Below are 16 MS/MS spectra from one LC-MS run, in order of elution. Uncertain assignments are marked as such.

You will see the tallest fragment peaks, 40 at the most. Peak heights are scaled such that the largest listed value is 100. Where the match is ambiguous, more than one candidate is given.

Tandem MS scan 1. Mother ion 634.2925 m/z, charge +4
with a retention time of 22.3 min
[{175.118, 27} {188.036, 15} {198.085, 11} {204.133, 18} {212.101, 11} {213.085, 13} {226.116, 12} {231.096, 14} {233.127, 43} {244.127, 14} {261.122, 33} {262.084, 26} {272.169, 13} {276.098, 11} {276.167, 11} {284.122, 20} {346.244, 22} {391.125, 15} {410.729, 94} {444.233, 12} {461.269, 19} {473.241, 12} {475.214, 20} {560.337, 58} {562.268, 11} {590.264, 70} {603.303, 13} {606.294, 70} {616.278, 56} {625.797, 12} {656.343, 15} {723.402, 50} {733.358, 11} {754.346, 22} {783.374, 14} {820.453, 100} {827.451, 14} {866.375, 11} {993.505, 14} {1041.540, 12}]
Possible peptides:
1. (cam)-GM(ox)EETEGTNAAHGEAGVPYVDKAK (less likely)
Neutral mass: 2533.141 Da
Peak identities:
m/z 820.45: y(7)
m/z 410.73: y(7)^2
m/z 560.34: y(5)
m/z 723.40: y(6)
m/z 262.08: b(2)
m/z 346.24: y(3)
m/z 475.21: internal PYVD
m/z 461.27: y(4)
m/z 391.13: b(3)
m/z 198.09: b(2)-CH4SO

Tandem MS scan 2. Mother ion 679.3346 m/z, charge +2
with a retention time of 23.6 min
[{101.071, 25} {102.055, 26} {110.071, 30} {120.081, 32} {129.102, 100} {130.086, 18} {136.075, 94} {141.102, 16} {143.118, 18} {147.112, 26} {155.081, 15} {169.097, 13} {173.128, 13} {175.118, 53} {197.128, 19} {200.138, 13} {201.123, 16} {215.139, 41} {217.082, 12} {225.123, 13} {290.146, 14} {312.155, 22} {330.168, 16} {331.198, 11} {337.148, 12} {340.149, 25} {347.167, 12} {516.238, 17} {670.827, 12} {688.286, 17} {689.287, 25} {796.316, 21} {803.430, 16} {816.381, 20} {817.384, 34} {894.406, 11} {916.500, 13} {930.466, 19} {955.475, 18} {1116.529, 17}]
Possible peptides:
1. ELDAIKD(cam)PEDR (more likely than not)
Neutral mass: 1356.655 Da
Peak identities:
m/z 175.12: y(1)
m/z 215.14: a(2)
m/z 102.06: a(1)
m/z 340.15: b(3)-H2O
m/z 816.38: y(6)
m/z 688.29: y(5)
m/z 516.24: y(4)
m/z 330.17: a(3)
m/z 290.15: y(2)
m/z 225.12: b(2)-H2O

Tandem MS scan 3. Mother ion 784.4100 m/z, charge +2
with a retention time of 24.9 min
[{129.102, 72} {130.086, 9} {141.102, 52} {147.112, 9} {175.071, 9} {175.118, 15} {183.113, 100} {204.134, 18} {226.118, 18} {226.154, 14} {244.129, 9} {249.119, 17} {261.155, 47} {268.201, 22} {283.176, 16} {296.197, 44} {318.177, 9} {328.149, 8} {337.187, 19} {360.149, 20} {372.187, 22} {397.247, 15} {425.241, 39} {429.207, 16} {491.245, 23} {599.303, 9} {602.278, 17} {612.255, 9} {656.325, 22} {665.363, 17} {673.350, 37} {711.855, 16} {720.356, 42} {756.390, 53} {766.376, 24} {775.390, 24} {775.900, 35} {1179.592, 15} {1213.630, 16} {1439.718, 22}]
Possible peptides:
1. KPETFKD(cam)YLQNK (about even)
2. KPETFK(cam)DYLQNK (less likely)
Neutral mass: 1566.805 Da
Peak identities under the best match:
m/z 129.10: y(1)-H2O
m/z 261.16: y(2)
m/z 720.36: y(11)^2
m/z 775.90: precursor-NH3^2
m/z 775.39: precursor-H2O^2
m/z 1439.72: y(11)
m/z 372.19: y(3)-NH3
m/z 337.19: b(3)-H2O
m/z 665.36: y(5)
m/z 711.86: y(11)-NH3^2
m/z 1213.63: y(9)
m/z 1179.59: b(9)
m/z 226.15: b(2)
m/z 244.13: y(2)-NH3
m/z 147.11: y(1)
m/z 130.09: y(1)-NH3
m/z 328.15: internal PET

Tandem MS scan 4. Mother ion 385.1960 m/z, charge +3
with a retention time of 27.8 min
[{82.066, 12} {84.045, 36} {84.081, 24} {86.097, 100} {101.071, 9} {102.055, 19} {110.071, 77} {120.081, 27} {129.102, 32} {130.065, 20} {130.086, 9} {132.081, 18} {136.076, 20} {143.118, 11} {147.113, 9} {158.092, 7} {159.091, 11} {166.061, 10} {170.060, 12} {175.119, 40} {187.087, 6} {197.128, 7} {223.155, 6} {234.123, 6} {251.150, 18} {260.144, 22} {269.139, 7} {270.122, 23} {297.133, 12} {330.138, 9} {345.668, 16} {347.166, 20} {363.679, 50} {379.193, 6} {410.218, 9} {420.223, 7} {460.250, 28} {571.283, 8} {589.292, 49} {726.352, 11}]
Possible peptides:
1. QWLHEID(cam)R (highly likely)
Species: Phaeodactylum tricornutum
Neutral mass: 1152.566 Da
Peak identities:
m/z 86.10: immonium L/I
m/z 110.07: immonium H
m/z 363.68: y(5)^2
m/z 589.29: y(4)
m/z 175.12: y(1)
m/z 84.05: immonium E-H2O
m/z 460.25: y(3)
m/z 347.17: y(2)
m/z 102.06: immonium E
m/z 251.15: internal LH
m/z 297.13: b(2)-H2O
m/z 159.09: immonium W
m/z 726.35: y(5)
m/z 410.22: b(3)-H2O
m/z 330.14: y(2)-NH3
m/z 101.07: a(1)
m/z 571.28: y(4)-H2O
m/z 158.09: y(1)-NH3
m/z 420.22: y(6)^2
m/z 379.19: precursor-H2O^3
m/z 223.16: internal LH-CO

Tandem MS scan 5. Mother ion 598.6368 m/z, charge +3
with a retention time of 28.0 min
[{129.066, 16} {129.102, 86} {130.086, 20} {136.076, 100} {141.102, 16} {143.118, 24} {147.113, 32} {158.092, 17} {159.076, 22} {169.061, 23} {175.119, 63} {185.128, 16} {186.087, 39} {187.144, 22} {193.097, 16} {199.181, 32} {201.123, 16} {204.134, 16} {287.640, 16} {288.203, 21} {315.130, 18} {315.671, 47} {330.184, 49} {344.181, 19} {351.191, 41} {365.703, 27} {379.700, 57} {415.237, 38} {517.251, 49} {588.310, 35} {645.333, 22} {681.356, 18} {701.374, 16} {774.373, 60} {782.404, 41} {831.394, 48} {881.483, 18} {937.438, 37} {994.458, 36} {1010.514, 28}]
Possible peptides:
1. HLEHIAVYGEGNE(cam)LR (less likely)
2. HLEHIAVYGE(cam)GNELR (less likely)
Neutral mass: 1792.889 Da
Peak identities under the best match:
m/z 136.08: immonium Y
m/z 175.12: y(1)
m/z 774.37: y(6)
m/z 517.25: b(4)
m/z 831.39: y(7)
m/z 315.67: b(5)^2
m/z 351.19: b(6)^2
m/z 994.46: y(8)
m/z 588.31: y(4)
m/z 645.33: y(5)
m/z 288.20: y(2)
m/z 158.09: y(1)-NH3
m/z 701.37: b(6)
m/z 185.13: internal IA

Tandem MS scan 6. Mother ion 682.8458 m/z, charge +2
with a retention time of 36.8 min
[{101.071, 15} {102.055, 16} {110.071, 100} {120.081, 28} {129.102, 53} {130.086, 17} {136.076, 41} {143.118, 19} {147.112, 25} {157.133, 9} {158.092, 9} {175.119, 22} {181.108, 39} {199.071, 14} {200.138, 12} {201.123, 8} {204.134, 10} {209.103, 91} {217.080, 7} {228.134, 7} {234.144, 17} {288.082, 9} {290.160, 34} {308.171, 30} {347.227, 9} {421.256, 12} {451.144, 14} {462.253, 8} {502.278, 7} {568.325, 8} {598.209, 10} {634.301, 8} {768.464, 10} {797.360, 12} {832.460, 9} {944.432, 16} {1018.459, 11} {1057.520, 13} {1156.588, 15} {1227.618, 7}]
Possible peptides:
1. HAVIFYD(cam)DLSK (more likely than not)
Neutral mass: 1363.677 Da
Peak identities:
m/z 110.07: immonium H
m/z 209.10: b(2)
m/z 129.10: y(1)-H2O
m/z 136.08: immonium Y
m/z 181.11: a(2)
m/z 290.16: b(3)-H2O
m/z 308.17: b(3)
m/z 120.08: immonium F
m/z 147.11: y(1)
m/z 130.09: y(1)-NH3
m/z 234.14: y(2)
m/z 944.43: y(7)
m/z 1156.59: y(9)
m/z 451.14: internal YD(cam)D
m/z 1057.52: y(8)
m/z 797.36: y(6)
m/z 421.26: b(4)
m/z 1018.46: b(8)
m/z 598.21: internal FYD(cam)D
m/z 347.23: y(3)
m/z 288.08: internal D(cam)D
m/z 201.12: internal LS
m/z 568.33: b(5)
m/z 634.30: y(5)
m/z 462.25: y(4)
m/z 1227.62: y(10)

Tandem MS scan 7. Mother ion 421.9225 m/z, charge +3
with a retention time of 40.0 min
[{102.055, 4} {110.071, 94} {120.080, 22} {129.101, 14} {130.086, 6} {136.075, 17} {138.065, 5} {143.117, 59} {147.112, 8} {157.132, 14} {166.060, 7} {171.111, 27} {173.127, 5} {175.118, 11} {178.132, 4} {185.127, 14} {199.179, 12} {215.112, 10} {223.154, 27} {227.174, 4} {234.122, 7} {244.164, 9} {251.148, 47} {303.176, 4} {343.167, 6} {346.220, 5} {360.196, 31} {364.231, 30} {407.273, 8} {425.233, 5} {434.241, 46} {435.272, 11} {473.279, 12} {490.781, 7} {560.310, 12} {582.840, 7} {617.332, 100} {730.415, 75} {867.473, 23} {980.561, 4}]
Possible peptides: no peptide assigned
Neutral mass: 1262.746 Da

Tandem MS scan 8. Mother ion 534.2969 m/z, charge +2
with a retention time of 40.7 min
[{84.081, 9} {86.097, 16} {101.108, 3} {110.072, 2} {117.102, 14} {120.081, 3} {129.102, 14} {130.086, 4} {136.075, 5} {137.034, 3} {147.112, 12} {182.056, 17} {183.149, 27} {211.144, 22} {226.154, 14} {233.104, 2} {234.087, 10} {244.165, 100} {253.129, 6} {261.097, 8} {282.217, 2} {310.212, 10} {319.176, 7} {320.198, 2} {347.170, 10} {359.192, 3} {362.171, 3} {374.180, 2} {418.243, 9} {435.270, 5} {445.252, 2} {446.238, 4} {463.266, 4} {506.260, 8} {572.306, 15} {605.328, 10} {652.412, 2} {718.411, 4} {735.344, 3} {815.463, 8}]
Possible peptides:
1. VH(ox)PIVFDPK (more likely than not)
Neutral mass: 1066.579 Da
Peak identities:
m/z 244.17: y(2)
m/z 183.15: internal PI-CO
m/z 211.14: internal PI
m/z 86.10: immonium L/I
m/z 572.31: internal PIVFD
m/z 129.10: y(1)-H2O
m/z 226.15: y(2)-H2O
m/z 147.11: y(1)
m/z 605.33: y(5)
m/z 310.21: internal PIV
m/z 84.08: immonium K-NH3
m/z 815.46: y(7)
m/z 506.26: y(4)
m/z 253.13: b(2)
m/z 435.27: a(4)
m/z 130.09: y(1)-NH3
m/z 718.41: y(6)
m/z 463.27: b(4)
m/z 120.08: immonium F
m/z 101.11: immonium K
m/z 359.19: y(3)
m/z 362.17: internal VFD
m/z 110.07: immonium H
m/z 445.25: b(4)-H2O

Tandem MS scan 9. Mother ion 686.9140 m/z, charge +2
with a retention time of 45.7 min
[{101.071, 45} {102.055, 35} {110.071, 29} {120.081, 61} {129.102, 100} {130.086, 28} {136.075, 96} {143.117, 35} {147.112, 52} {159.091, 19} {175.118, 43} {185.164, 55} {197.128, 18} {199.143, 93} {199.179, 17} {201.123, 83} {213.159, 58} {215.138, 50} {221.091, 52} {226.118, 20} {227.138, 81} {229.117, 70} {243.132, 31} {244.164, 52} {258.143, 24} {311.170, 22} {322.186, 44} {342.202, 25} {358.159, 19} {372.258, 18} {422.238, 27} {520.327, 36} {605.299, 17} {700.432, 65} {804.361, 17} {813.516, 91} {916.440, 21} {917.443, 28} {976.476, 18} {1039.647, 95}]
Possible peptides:
1. YGIP(ox)LLGATVKPK (more likely than not)
Neutral mass: 1371.813 Da
Peak identities:
m/z 129.10: y(1)-H2O
m/z 136.08: immonium Y
m/z 1039.65: y(10)
m/z 813.52: y(8)
m/z 227.14: y(2)-NH3
m/z 700.43: y(7)
m/z 244.16: y(2)
m/z 147.11: y(1)
m/z 221.09: b(2)
m/z 520.33: y(10)^2
m/z 130.09: y(1)-NH3
m/z 372.26: y(3)

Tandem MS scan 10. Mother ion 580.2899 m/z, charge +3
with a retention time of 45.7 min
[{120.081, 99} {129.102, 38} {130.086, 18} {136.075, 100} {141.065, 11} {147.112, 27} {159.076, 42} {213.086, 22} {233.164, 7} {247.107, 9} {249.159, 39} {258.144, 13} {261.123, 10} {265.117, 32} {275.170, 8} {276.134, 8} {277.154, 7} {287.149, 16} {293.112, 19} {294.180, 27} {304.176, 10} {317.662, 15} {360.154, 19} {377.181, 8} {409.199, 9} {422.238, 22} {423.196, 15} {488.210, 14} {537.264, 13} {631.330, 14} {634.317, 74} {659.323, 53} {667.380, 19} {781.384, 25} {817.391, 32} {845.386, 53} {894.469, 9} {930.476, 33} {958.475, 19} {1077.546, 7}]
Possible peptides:
1. FRPSGGGE(cam)LFPDFQK (more likely than not)
Neutral mass: 1737.848 Da
Peak identities:
m/z 120.08: immonium F
m/z 634.32: y(5)
m/z 845.39: b(8)
m/z 659.32: b(7)
m/z 129.10: y(1)-H2O
m/z 930.48: a(9)
m/z 817.39: a(8)
m/z 147.11: y(1)
m/z 781.38: y(6)
m/z 422.24: y(3)
m/z 213.09: internal PD
m/z 958.48: b(9)
m/z 360.15: internal FPD
m/z 130.09: y(1)-NH3
m/z 287.15: b(2)-NH3
m/z 317.66: y(5)^2
m/z 423.20: b(8)^2
m/z 631.33: a(7)
m/z 488.21: internal PDFQ
m/z 258.14: y(2)-NH3
m/z 537.26: y(4)
m/z 304.18: b(2)
m/z 894.47: y(7)
m/z 276.13: internal FQ
m/z 275.17: y(2)

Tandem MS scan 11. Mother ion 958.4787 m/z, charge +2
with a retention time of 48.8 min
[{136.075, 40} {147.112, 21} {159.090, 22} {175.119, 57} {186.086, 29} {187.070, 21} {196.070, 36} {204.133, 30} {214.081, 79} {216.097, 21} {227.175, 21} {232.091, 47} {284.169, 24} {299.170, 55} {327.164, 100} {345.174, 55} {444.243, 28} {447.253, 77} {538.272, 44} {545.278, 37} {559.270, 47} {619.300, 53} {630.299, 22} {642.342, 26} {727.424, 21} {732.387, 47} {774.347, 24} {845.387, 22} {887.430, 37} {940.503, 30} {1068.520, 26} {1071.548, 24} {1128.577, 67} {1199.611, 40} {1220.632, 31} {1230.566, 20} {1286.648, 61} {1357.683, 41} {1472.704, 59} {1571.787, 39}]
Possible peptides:
1. (cam)-SSIVDASAGIALNDNFHK (more likely than not)
Neutral mass: 1914.943 Da
Peak identities:
m/z 327.16: b(3)-H2O
m/z 214.08: b(2)-H2O
m/z 1128.58: y(10)
m/z 1286.65: y(12)
m/z 1472.70: y(14)
m/z 345.17: b(3)
m/z 299.17: internal ALN
m/z 232.09: b(2)
m/z 559.27: b(5)
m/z 1357.68: y(13)
m/z 1199.61: y(11)
m/z 1571.79: y(15)
m/z 887.43: y(7)
m/z 545.28: y(4)
m/z 444.24: b(4)
m/z 774.35: y(6)
m/z 284.17: y(2)
m/z 1071.55: y(9)
m/z 630.30: b(6)
m/z 845.39: b(9)
m/z 147.11: y(1)
m/z 187.07: internal DA
m/z 216.10: internal SAG

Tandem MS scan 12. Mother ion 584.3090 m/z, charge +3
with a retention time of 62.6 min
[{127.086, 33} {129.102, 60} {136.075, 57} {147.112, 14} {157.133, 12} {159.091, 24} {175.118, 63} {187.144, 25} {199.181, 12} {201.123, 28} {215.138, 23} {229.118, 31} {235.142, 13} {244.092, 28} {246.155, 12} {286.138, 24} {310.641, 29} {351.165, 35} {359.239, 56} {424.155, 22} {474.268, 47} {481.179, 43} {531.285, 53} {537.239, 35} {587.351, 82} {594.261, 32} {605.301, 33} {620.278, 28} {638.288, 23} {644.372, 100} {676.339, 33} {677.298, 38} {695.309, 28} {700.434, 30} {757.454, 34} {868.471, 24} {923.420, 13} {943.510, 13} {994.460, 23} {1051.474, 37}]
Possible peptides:
1. (cam)-HDGNLTLDQIIDIAR (less likely)
2. H(cam)DGNLTLDQIIDIAR (less likely)
3. HD(cam)GNLTLDQIIDIAR (less likely)
Neutral mass: 1749.905 Da
Peak identities under the best match:
m/z 587.35: y(5)
m/z 175.12: y(1)
m/z 359.24: y(3)
m/z 474.27: y(4)
m/z 481.18: b(4)
m/z 677.30: b(6)-H2O
m/z 1051.47: b(9)
m/z 594.26: b(5)
m/z 700.43: y(6)
m/z 695.31: b(6)
m/z 923.42: b(8)
m/z 943.51: y(8)
m/z 246.16: y(2)

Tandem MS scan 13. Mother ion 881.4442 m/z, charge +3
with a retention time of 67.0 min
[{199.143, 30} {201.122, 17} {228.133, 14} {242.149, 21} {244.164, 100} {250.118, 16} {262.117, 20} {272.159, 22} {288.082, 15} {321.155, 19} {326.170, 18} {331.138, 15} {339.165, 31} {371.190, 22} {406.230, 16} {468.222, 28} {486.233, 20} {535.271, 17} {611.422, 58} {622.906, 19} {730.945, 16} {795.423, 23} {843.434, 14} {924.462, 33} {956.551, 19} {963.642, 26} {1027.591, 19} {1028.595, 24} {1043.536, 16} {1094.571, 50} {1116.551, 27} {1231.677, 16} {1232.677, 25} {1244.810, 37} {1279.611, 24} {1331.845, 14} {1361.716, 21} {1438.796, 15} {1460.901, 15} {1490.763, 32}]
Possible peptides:
1. VVSTEQGKEFAD(cam)SLGIEFLETSAK (less likely)
2. VVSTE(cam)QGKEFADSLGIEFLETSAK (less likely)
3. VVSTEQGKE(cam)FADSLGIEFLETSAK (less likely)
Neutral mass: 2641.311 Da
Peak identities under the best match:
m/z 1094.57: y(10)
m/z 924.46: y(8)
m/z 199.14: b(2)
m/z 795.42: y(7)
m/z 201.12: y(2)-NH3
m/z 535.27: y(5)
m/z 406.23: y(4)

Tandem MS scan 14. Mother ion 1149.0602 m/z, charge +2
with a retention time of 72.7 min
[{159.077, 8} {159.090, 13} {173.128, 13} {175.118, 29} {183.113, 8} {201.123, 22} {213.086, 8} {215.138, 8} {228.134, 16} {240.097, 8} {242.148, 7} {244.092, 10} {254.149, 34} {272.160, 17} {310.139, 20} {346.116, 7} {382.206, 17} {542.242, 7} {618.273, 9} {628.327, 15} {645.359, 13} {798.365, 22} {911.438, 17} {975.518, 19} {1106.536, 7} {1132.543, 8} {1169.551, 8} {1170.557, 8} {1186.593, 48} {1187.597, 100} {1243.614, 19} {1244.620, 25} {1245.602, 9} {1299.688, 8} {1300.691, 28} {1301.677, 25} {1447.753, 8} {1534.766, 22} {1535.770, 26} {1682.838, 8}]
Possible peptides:
1. (cam)-LTQGC(cam)FSFLPDLTDQQIEK (about even)
Neutral mass: 2296.106 Da
Peak identities:
m/z 1186.59: y(10)
m/z 254.15: b(2)-H2O
m/z 382.21: b(3)-H2O
m/z 272.16: b(2)
m/z 628.33: y(5)-NH3
m/z 645.36: y(5)
m/z 1170.56: y(10)-NH3 M+1
m/z 1299.69: y(11)
m/z 1169.55: y(10)-NH3
m/z 346.12: internal QGC(cam)
m/z 542.24: internal PDLTD

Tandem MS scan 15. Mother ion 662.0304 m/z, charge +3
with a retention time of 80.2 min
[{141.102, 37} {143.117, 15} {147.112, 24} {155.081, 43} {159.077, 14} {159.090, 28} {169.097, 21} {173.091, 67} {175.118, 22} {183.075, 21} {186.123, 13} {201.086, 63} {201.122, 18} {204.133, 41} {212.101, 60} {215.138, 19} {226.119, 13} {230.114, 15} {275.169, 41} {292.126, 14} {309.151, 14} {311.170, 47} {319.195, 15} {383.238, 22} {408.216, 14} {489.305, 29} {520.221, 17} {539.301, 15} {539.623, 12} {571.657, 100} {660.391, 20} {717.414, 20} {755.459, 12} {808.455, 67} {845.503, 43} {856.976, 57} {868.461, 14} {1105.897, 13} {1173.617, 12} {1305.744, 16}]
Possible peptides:
1. EAAPPNVFEALKE(cam)VLTAK (less likely)
2. EAAPPNVFEALKEVLTAK(cam) (less likely)
3. EAAPPNVFEALK(cam)EVLTAK (less likely)
Neutral mass: 1983.069 Da
Peak identities under the best match:
m/z 571.66: y(15)^3
m/z 808.46: y(14)^2
m/z 173.09: a(2)
m/z 201.09: b(2)
m/z 856.98: y(15)^2
m/z 311.17: internal PNV
m/z 845.50: y(7)
m/z 147.11: y(1)
m/z 183.08: b(2)-H2O
m/z 717.41: y(6)
m/z 201.12: y(2)-NH3
m/z 1305.74: y(11)
m/z 319.20: y(3)

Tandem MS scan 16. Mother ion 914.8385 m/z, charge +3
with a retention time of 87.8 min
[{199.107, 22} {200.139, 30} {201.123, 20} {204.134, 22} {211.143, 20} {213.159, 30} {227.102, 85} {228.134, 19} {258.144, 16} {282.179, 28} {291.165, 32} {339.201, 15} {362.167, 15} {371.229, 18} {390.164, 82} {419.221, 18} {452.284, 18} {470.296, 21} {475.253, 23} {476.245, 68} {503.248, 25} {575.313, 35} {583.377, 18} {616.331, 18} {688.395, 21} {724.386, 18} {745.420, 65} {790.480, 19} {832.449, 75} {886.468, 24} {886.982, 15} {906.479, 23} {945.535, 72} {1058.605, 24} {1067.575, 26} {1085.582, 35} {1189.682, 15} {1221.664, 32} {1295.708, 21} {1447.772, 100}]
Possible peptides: no peptide assigned
Neutral mass: 2741.494 Da

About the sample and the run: Biological source: Phaeodactylum tricornutum. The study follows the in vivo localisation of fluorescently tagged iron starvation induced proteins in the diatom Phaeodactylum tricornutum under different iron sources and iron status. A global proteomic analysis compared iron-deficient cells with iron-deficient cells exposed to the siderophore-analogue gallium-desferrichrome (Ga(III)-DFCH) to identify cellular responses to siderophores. Experimental condition: material: cells. Proteolysis was carried out with trypsin. The data come from Q Exactive Plus.